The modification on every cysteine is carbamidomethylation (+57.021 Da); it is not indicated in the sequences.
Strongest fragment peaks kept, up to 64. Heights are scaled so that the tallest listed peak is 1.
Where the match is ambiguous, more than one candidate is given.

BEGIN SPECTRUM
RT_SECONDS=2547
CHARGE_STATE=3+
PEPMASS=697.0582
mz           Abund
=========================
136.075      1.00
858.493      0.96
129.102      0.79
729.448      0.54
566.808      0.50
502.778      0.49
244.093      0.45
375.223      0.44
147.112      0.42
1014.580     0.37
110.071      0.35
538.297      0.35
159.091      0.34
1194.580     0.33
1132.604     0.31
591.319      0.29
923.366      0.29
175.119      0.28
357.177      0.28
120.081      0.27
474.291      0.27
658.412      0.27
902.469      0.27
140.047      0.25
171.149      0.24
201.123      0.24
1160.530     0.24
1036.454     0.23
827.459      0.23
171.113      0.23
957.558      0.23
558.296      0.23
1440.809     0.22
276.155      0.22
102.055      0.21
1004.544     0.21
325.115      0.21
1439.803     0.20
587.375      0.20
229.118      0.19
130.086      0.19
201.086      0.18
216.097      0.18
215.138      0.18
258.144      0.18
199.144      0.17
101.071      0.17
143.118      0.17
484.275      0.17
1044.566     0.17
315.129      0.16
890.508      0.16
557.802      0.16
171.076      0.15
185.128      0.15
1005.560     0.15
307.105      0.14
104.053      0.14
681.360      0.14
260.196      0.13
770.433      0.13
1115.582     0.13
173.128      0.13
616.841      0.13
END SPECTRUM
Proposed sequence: KPLHTIAENAGVEAALVVEK
P(correct): 0.99
Modified residues: none; Calculated monoisotopic mass: 2088.1579 Da; Error: -2.5 ppm; Matched intensity: 61%; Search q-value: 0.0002; Protein match: 60 kDa heat shock protein, mitochondrial-like (LOC116296731, A0A6P8HZE9); Residues: 483-502; Neutral mass: 2088.153 Da
Assignments: 147.112 -> y1, 276.155 -> y2, 375.223 -> y3, 474.291 -> y4, 587.375 -> y5, 658.412 -> y6, 729.448 -> y7, 858.493 -> y8, 957.558 -> y9, 1014.580 -> y10, 890.508 -> b8, 1004.544 -> b9, 502.778 -> b9 2+, 538.297 -> b10 2+, 1132.604 -> b11, 566.808 -> b11 2+, 129.102 -> y1-H2O, 130.086 -> y1-NH3, 258.144 -> y2-H2O, 1115.582 -> b11-NH3, 557.802 -> b11-H2O 2+, 558.296 -> b11-NH3 2+, 171.149 -> VV-CO internal, 185.128 -> IA internal, 199.144 -> VV internal, 201.086 -> AE internal, 201.123 -> VE-CO internal, 215.138 -> TI internal, 216.097 -> EN-CO internal, 229.118 -> VE internal, 244.093 -> EN internal, 315.129 -> AEN internal, 357.177 -> AGVE internal, 102.055 -> Imm-E, 110.071 -> Imm-H

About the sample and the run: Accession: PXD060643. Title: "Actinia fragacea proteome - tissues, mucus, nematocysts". Biological source: Actinia fragacea. Conditions of this sample: extract: SDT buffer protein extract, trypsin digest. The enzyme used for digestion was trypsin. Acquired on Q Exactive HF.